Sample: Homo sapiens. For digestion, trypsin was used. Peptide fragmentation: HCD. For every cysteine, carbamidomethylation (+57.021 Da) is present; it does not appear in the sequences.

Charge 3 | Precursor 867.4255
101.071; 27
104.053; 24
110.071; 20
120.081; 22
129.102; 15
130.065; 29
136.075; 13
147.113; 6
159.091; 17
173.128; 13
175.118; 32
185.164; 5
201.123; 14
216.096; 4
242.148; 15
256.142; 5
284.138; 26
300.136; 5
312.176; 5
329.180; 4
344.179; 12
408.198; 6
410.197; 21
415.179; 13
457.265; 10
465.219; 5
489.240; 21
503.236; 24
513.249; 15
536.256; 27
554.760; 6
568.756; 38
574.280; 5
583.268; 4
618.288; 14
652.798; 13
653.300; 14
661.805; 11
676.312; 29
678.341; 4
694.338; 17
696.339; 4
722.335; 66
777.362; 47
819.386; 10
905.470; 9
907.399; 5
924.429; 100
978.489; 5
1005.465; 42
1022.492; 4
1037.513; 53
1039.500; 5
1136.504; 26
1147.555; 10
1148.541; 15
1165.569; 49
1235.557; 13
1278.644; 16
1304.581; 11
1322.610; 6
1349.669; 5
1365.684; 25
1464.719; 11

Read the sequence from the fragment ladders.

Converting the precursor at m/z 867.4255 (3+) to neutral mass gives 2599.255 Da.

The y ions, taken from the C-terminus, build up from water plus a proton (19.018):
y1 175.118: +156.100 = R
y2 312.176: +137.058 = H
y4 513.249: +201.073 = possibly N + S
y5 676.312: +163.063 = Y
y6 777.362: +101.050 = T
y7 924.429: +147.067 = F
y8 1037.513: +113.084 = L/I
y9 1165.569: +128.056 = Q
y10 1278.644: +113.075 = L/I
y11 1365.684: +87.040 = S
MH+ minus the last y ion: 1234.58 = unidentified residues

The b ions, taken from the N-terminus, build up from a proton (1.007):
b 408.198: +407.191 = unidentified residues
b 465.219: +57.021 = G
b 536.256: +71.037 = A
b 722.335: +186.079 = W
b 819.386: +97.051 = P
b 1005.465: +186.079 = W
b 1136.504: +131.039 = M
b 1322.610: +186.106 = possibly S + V

From b 1136.504, y 1365.684 and the neutral mass: 99.08 = V

That gives (407.191 Da)GAWPWMVSLQLFTY(201.073 Da)HR; these steps do not settle the rest. L is written for L/I.

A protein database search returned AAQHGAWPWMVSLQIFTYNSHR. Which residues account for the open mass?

407.191 = AAQH (calculated 407.192)
201.073 = NS (calculated 201.075)
Total: 2599.254 Da calculated, 2599.255 Da from the precursor.

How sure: high, 99%
Ion assignments:
175.118	y1
312.176	y2
513.249	y4
676.312	y5
777.362	y6
924.429	y7
1037.513	y8
1165.569	y9
1278.644	y10
1365.684	y11
408.198	b4
465.219	b5
536.256	b6
722.335	b7
819.386	b8
410.197	b8 2+
1005.465	b9
503.236	b9 2+
1136.504	b10
568.756	b10 2+
618.288	b11 2+
1322.610	b12
661.805	b12 2+
907.399	y7-NH3
1147.555	y9-H2O
1148.541	y9-NH3
574.280	y9-H2O 2+
652.798	b12-H2O 2+
694.338	a7
173.128	int SL-CO
201.123	int SL
242.148	int LQ
256.142	int WP-CO
284.138	int WP
329.180	int SLQ
415.179	int PWM
101.071	imm(Q)
104.053	imm(M)
110.071	imm(H)
120.081	imm(F)
136.075	imm(Y)
159.091	imm(W)
653.300	b12-H2O 2+ isotope